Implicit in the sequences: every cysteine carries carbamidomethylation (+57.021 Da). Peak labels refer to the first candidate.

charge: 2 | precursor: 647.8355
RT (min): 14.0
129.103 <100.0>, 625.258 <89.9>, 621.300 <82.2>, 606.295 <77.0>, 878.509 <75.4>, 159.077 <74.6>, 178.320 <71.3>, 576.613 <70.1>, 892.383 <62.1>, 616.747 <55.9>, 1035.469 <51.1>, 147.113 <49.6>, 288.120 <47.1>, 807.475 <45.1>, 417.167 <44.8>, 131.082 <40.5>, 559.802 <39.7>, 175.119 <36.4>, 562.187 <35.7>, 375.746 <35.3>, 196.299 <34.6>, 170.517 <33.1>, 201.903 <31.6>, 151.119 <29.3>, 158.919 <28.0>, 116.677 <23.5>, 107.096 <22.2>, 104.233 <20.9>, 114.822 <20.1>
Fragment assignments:
* 147.113 = y1
* 807.475 = y6
* 878.509 = y7
* 159.077 = b2
* 288.120 = b3
* 417.167 = b4
* 1035.469 = b9
* 129.103 = y1-H2O
* 559.802 = y9-H2O 2+
* 131.082 = a2
Best candidate: SAEEAYKQQIK (0.99)
Mods: none
Molecular formula: C56H91N15O20
Theoretical neutral mass: 1293.6565 Da
Error: -0.0 ppm
Share of listed intensity explained: 40%
Protein: NF-kappa-B-repressing factor (NKRF, O15226)
Order taken from the database: S1-A2, Y6-Q9

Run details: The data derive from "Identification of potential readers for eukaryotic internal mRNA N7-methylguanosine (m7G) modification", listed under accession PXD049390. Sample species: Homo sapiens. Sample conditions: strain: HepG2; material: cell lysate; extract: biotinylated RNA probe streptavidin pull-down; fraction: gel band 05. Proteins were subjected to digestion with trypsin. Instrument | Orbitrap Fusion Lumos.